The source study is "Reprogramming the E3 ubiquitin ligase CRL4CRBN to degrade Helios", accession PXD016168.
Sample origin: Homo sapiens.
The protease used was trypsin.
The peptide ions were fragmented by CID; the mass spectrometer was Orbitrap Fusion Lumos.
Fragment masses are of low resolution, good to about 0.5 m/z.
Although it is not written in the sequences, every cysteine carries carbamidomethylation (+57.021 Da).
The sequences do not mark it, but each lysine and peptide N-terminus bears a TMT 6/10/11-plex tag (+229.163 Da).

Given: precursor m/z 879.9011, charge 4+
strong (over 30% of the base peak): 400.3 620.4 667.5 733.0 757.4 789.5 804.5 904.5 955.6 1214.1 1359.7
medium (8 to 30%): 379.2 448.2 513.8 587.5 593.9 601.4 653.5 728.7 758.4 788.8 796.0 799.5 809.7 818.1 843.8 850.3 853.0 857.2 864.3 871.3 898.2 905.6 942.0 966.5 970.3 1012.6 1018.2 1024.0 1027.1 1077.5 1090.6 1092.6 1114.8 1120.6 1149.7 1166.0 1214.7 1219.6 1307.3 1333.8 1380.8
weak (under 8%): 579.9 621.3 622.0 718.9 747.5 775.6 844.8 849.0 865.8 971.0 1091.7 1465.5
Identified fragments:
ion	m/z
y3	448.2
y5	620.4
y6	757.4
y6²⁺	379.2
y7	904.5
y8	1090.6
y9	1219.6
y11²⁺	747.5
y12²⁺	804.5
y14²⁺	942.0
y15²⁺	970.3
y16²⁺	1027.1
y17³⁺	728.7
y18²⁺	1166.0
y21²⁺	1359.7
y23²⁺	1465.5
b1	587.5
b3	799.5
b3²⁺	400.3
b5²⁺	513.8
b6²⁺	593.9
b7	1333.8
b8²⁺	733.0
b9²⁺	789.5
b10²⁺	818.1
b11²⁺	898.2
b12²⁺	955.6
b13²⁺	1012.6
b15²⁺	1149.7
b16²⁺	1214.1
b17²⁺	1307.3
b18²⁺	1380.8
b21³⁺	1024.0
b22³⁺	1077.5
y13-H2O²⁺	853.0
y17²⁺ or b14²⁺	1092.6
y5 13C	621.3
y6 13C	758.4
y7 13C	905.6
y8 13C	1091.7
Sequence: KPDINCFMIGCDNCNEWFHGDCIR, probability 0.99
Mods: only the fixed ones | Formula: C144[13C]8H228N40[15N]2O44S5 | Error: +1.3 ppm | Intensity explained: 75% | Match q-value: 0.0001 | Protein: CXXC-type zinc finger protein 1 (CXXC1, Q9P0U4) | Position in protein: 33-56 | Residues the ladder does not order: P2-D3, I4-N5, C14-N15, G20-D21, I23-R24